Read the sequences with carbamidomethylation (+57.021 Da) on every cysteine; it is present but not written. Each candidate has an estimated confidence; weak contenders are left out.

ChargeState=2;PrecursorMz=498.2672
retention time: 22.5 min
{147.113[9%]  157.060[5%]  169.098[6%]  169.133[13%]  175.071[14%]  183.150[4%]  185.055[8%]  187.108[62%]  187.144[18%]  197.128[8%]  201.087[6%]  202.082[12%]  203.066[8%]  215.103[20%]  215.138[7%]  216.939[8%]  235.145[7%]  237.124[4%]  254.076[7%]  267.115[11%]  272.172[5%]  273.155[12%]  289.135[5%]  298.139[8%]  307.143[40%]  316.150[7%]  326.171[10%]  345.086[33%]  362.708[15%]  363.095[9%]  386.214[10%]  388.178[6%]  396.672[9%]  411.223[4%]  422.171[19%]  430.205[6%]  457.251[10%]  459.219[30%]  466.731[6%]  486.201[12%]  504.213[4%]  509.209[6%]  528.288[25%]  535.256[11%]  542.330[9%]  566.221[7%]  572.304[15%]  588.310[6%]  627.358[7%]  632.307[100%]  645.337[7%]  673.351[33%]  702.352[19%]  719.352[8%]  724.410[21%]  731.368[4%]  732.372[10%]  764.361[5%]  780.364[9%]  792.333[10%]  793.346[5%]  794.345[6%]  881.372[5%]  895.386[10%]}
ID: EAAPVAAGPGR - 90%
Modified residues: none | Chemical formula: C42H70N14O14 | Calculated mass: 994.5196 Da | Mass error: +0.3 ppm | Backbone bonds with an ion: 6 of 10 | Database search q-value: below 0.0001 | Species: Bos taurus | Precursor neutral mass: 994.520 Da
Peak identities:
ion	m/z
b(2)	201.087
y(8)^2	362.708
y(4)	386.214
y(5)	457.251
y(6)	528.288
y(7)	627.358
y(8)	724.410

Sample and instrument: Material from Bos taurus was analysed. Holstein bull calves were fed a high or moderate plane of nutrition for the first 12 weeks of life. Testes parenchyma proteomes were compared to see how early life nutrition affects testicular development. Experimental condition: material: testes parenchyma. Proteolytic enzyme: trypsin. The mass spectrometer used was Q Exactive, with HCD as the fragmentation method.